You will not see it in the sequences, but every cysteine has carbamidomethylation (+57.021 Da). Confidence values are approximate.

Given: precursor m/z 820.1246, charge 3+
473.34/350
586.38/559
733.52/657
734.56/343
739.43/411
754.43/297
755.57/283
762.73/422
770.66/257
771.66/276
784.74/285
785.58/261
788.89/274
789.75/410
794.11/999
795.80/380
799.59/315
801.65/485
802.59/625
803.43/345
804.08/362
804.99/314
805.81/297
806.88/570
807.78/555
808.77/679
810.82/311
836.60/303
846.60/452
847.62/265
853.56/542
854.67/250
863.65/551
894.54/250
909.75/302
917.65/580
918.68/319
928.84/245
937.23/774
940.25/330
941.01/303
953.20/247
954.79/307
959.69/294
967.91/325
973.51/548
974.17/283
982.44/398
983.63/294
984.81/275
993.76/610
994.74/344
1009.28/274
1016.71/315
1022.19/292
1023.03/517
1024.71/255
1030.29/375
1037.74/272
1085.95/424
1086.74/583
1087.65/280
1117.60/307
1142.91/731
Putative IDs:
#1 NTALLQLVEGTGSSAVALFINALR (confidence 99%)
Modified residues: none | Elemental formula: C109H184N30O34 | Mass error: -2.9 ppm | Explained intensity: 36% | Backbone bonds with an ion: 12 of 23 | Residues the ladder does not order: N1-L4, E9-A15, N21-L23
Identified fragments: y4 473.34 | y5 586.38 | y6 733.52 | y6 13C 734.56 | b7 754.43 | b16++ 771.66 | y7 846.60 | y7 13C 847.62 | b8 853.56 | b8 13C 854.67 | b18++ 863.65 | y18++ 909.75 | y8 917.65 | y8 13C 918.68 | b19++ 937.23 | y19++ 973.51 | b20++ 993.76 | y9 1016.71 | y20++ 1030.29 | b23++ 1142.91

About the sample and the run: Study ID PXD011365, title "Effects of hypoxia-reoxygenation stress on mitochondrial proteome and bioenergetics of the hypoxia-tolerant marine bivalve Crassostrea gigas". The sample was prepared from Magallana gigas. Sample conditions: material: gill mitochondria; extract: phosphoprotein-enriched mitochondrial proteins. Peptides were generated by digestion with trypsin. Low-resolution MS/MS; allow 0.5 m/z on fragment masses.